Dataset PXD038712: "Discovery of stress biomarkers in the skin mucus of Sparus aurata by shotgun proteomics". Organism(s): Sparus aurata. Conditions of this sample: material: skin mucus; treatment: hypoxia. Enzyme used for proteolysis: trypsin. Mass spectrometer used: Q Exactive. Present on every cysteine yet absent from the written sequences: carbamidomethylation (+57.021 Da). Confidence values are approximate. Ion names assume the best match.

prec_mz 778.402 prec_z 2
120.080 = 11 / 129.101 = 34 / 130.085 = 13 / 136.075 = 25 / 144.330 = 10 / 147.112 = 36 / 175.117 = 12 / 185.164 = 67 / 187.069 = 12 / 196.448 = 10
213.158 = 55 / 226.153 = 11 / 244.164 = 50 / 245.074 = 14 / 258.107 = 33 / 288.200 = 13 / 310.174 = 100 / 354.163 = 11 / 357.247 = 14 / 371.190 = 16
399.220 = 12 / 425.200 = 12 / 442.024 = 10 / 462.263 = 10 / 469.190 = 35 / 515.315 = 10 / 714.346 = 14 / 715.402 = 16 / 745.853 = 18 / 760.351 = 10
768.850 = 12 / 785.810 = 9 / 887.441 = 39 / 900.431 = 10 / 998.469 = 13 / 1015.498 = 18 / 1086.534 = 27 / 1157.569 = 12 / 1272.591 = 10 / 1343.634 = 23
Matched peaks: y1 +K = 147.112, y2 +P = 244.164, y3 +L = 357.247, y5 +SA = 515.315, y9 = 887.441, y10 +Q = 1015.498, y11 +A = 1086.534, y12 +A = 1157.569, y13 +D = 1272.591, y14 +A = 1343.634, b2 +LV = 213.158, b4 +AD = 399.220, y1-H2O = 129.101, y1-NH3 = 130.085, y2-H2O = 226.153, y10-NH3 = 998.469, a2 = 185.164, internal AD = 187.069, internal DE = 245.074
Top hit: LVADAAQGDEASALPK
Confidence in the match: confident
PTMs: none | Formula: C66H110N18O25 | Backbone bonds with an ion: 10 of 15 | Protein's organism: Sparus aurata | Order taken from the database: L1-V2, G8-A11, S12-A13
Likely co-fragmented peptide: EQIM(ox)HWHDSLSR, charge 2, m/z 777.86; its peaks: y1 = 175.117, b2 = 258.107, b3 = 371.190, y4 = 462.263, y6 = 714.346, y7 = 900.431